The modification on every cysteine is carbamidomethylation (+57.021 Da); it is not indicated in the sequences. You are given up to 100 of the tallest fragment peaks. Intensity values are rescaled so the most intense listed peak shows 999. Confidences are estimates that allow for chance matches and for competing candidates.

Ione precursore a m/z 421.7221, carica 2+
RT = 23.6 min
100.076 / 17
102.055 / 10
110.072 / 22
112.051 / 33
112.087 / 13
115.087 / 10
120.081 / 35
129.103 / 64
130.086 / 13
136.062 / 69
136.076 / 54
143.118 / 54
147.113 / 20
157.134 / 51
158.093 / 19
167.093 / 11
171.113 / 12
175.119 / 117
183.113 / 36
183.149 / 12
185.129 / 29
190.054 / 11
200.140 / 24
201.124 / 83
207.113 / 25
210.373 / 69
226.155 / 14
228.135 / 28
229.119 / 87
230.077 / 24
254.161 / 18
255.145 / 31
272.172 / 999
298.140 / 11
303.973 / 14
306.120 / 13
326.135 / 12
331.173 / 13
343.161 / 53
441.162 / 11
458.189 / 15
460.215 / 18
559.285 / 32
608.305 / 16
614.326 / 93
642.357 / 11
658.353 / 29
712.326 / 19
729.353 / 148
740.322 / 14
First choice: IDNLDPR, 98%
Modified residues: none | Chemical formula: C35H59N11O13 | Backbone bonds with an ion: 5 of 6 | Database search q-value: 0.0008 | Source protein: Constitutive coactivator of PPAR-gamma-like protein 1 (FAM120A, Q6A0A9) | Protein's organism: Mus musculus | Order not fixed by the main ion series: L4-D5
Assignments: 272.172 is y2; 729.353 is y6; 175.119 is y1; 614.326 is y5; 229.119 is b2; 201.124 is a2; 343.161 is b3; 255.145 is y2-NH3; 228.135 is internal NL; 200.140 is internal NL-CO; 230.077 is internal DN; 712.326 is y6-NH3; 158.093 is y1-NH3; 254.161 is y2-H2O; 458.189 is internal DNLD; 112.087 is immonium R-NH3; 326.135 is b3-NH3

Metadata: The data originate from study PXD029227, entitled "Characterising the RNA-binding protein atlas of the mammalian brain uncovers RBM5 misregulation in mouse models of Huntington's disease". Biological source: Mus musculus. The protein sample was treated with trypsin for digestion. Ions fragmented via HCD.